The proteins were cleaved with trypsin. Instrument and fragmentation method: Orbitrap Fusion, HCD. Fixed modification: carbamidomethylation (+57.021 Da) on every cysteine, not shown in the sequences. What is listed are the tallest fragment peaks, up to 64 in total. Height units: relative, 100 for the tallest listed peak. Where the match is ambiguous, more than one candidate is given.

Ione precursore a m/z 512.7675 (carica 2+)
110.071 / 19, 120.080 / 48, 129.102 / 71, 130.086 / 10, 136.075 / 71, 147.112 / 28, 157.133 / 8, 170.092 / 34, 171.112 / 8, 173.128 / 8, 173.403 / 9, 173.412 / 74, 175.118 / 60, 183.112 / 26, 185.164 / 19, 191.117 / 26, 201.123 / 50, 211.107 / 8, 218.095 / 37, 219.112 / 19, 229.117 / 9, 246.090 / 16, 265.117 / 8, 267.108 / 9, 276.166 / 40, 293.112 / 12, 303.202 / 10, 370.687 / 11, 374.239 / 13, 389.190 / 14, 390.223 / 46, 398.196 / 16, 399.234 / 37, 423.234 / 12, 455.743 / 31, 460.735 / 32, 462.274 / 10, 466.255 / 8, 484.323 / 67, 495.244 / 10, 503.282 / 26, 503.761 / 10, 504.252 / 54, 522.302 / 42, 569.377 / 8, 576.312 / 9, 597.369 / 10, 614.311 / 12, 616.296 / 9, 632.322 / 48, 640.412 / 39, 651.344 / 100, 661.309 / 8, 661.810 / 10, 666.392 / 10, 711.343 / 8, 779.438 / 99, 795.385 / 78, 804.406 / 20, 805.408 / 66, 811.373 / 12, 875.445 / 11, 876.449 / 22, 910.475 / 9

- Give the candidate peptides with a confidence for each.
  NMKEVFTR 99%

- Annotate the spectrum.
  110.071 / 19 ?, 120.080 / 48 immonium F, 129.102 / 71 ?, 130.086 / 10 ?, 136.075 / 71 ?, 147.112 / 28 ?, 157.133 / 8 ?, 170.092 / 34 ?, 171.112 / 8 ?, 173.128 / 8 ?, 173.403 / 9 ?, 173.412 / 74 ?, 175.118 / 60 y1, 183.112 / 26 ?, 185.164 / 19 ?, 191.117 / 26 ?, 201.123 / 50 ?, 211.107 / 8 ?, 218.095 / 37 a2, 219.112 / 19 ?, 229.117 / 9 ?, 246.090 / 16 b2, 265.117 / 8 ?, 267.108 / 9 ?, 276.166 / 40 y2, 293.112 / 12 ?, 303.202 / 10 ?, 370.687 / 11 ?, 374.239 / 13 ?, 389.190 / 14 ?, 390.223 / 46 y6++, 398.196 / 16 ?, 399.234 / 37 ?, 423.234 / 12 y3, 455.743 / 31 y7++, 460.735 / 32 ?, 462.274 / 10 ?, 466.255 / 8 ?, 484.323 / 67 ?, 495.244 / 10 ?, 503.282 / 26 ?, 503.761 / 10 parent-H2O++, 504.252 / 54 parent-NH3++, 522.302 / 42 y4, 569.377 / 8 ?, 576.312 / 9 ?, 597.369 / 10 ?, 614.311 / 12 ?, 616.296 / 9 ?, 632.322 / 48 ?, 640.412 / 39 ?, 651.344 / 100 y5, 661.309 / 8 ?, 661.810 / 10 ?, 666.392 / 10 ?, 711.343 / 8 ?, 779.438 / 99 y6, 795.385 / 78 ?, 804.406 / 20 ?, 805.408 / 66 ?, 811.373 / 12 ?, 875.445 / 11 ?, 876.449 / 22 ?, 910.475 / 9 y7

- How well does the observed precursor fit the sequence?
  Expected m/z 512.7659; deviation +3.2 ppm.

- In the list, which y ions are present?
  y1, y2, y3, y4, y5, y6 and y7.

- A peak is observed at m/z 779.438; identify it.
  m/z 779.438 is due to y6, that is, the last 6 residues (KEVFTR), charge 1+.

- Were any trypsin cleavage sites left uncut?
  1, after K3.